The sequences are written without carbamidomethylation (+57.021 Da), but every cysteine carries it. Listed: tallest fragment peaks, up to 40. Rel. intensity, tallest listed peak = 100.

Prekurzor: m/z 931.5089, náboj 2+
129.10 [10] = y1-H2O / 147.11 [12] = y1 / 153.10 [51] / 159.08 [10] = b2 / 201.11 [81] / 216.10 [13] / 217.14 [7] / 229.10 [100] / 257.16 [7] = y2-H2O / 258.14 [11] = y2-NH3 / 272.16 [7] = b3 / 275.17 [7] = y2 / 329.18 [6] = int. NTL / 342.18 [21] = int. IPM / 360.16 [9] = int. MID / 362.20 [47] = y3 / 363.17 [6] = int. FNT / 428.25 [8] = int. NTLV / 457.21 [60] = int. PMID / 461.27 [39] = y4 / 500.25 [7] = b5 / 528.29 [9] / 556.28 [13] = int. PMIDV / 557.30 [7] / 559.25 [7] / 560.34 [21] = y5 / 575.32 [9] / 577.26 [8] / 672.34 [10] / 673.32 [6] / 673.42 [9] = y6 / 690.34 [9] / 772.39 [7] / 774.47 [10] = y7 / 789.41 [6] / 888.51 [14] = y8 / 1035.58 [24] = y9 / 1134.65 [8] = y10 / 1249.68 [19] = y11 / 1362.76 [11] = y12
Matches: {"TGIPMIDVFNTLVVSQK": "99%"}
Modifications: none
Calculated monoisotopic mass: 1861.0019 Da
Share of listed intensity explained: 54%
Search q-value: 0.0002
From protein: V-type ATP synthase beta chain (atpB, Q73M29)
Position in protein: 126-142
Measured neutral mass: 1861.003 Da

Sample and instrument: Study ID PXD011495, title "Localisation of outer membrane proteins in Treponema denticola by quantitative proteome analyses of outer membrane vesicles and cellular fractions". Source species: Treponema denticola ATCC 35405. Experimental condition: strain: ATCC 35405. Digestion: trypsin. The instrument was Q Exactive.